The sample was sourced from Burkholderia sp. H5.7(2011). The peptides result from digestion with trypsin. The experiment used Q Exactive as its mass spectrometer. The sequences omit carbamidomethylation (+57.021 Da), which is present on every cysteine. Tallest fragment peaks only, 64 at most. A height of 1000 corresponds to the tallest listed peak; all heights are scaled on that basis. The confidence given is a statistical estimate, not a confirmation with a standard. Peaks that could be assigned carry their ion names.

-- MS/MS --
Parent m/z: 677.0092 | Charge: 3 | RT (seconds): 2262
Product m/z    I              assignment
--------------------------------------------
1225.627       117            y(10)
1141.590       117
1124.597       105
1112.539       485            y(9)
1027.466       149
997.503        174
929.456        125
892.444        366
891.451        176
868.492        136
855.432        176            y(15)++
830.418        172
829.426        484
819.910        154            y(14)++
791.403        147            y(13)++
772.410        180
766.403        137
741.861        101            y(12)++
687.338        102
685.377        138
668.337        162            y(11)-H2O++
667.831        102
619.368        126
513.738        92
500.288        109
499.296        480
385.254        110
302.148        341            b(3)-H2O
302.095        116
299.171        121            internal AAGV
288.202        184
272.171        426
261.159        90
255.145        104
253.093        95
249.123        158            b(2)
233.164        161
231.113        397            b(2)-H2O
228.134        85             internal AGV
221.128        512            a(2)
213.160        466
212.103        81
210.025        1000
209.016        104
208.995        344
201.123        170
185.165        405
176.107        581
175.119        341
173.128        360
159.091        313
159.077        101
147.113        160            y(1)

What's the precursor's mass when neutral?
2028.006 Da, where the mass equals 3 times (m/z − 1.00728).

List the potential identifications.
FTAAGVEQIDYKDTETLK [almost certain]

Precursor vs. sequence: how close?
theoretical_mz=677.0090; error=+0.3 ppm.

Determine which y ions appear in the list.
y1, y9, y10, y12, y13, y14 and y15.